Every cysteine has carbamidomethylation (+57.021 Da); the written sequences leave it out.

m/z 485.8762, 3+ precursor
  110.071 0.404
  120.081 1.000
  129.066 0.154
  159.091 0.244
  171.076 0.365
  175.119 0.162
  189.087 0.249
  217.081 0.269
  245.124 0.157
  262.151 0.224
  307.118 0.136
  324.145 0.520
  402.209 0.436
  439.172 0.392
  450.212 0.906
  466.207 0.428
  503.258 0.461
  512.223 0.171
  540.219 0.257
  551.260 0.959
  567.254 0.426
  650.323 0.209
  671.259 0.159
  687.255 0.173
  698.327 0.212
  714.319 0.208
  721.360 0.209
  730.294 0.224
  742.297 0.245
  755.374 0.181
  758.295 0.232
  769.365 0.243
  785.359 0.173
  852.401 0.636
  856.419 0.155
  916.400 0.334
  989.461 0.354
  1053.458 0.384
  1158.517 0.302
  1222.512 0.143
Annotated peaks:
imm(H): 110.071
imm(F): 120.081
imm(W): 159.091
y1: 175.119
a2: 189.087
b2: 217.081
y2-NH3: 245.124
y2: 262.151
internal-WH: 324.145
y4-CH4SO: 402.209
internal-DWH: 439.172
y4: 466.207
y5-CH4SO: 503.258
a4: 512.223
b4: 540.219
y5: 567.254
y6-CH4SO: 650.323
b5: 671.259
y6: 714.319
y7-CH4SO: 721.360
b6: 742.297
y7: 785.359
y8-CH4SO: 852.401
y8: 916.400
y9-CH4SO: 989.461
y9: 1053.458
y10-NH3: 1222.512
Candidates:
1. TDWHMAFTGM[+15.9949]SR [0.65]
2. TDWHM[+15.9949]AFTGMSR [0.35]

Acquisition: Recorded for this sample: material: cells. Proteins were cut into peptides with trypsin. Run on Orbitrap Fusion Lumos.